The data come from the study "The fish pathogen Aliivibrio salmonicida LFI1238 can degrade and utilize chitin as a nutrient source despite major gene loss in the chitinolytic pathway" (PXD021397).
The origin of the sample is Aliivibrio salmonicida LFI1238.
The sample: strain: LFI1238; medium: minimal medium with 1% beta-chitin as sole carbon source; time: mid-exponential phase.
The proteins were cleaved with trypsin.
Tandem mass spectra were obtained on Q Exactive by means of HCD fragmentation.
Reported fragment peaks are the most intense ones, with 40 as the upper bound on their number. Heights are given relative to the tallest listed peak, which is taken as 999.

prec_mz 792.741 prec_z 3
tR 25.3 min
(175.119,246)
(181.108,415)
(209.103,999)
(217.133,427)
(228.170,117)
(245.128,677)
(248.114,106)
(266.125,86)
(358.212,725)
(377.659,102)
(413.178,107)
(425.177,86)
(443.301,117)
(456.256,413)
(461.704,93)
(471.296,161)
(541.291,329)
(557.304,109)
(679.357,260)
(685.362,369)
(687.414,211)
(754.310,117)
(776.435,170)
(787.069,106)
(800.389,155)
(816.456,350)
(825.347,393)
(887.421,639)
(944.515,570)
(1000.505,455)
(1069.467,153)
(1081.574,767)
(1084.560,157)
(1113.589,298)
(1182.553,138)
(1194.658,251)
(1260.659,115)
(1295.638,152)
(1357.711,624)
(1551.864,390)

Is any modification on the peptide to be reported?
No reportable modification.

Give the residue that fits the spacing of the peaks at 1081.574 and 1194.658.
The step is 113.084; leucine or isoleucine (L/I) has residue mass 113.084 and matches it.

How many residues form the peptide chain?
Number of residues: 21.

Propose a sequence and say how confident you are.
1. HASESNQAPFLIHQESNVIVR (prob. 99%)

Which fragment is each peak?
209.103  b2
1081.574  y9
358.212  int(PFL)
245.128  int(PF)
944.515  y8
217.133  int(PF-CO)
181.108  a2
825.347  b8
1551.864  y13
816.456  y7
541.291  y9²⁺
1194.658  y10
175.119  y1
687.414  y6
776.435  y13²⁺
471.296  int(PFLI)
1084.560  y19²⁺
1069.467  b10
1295.638  b12
1182.553  b11
754.310  b7
413.178  b8²⁺
787.069  p-NH3³⁺
377.659  b7²⁺
461.704  b9²⁺
425.177  b4
266.125  int(HQ)

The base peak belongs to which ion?
That's b2 at m/z 209.103, in other words the first 2 residues (HA), charge 1+.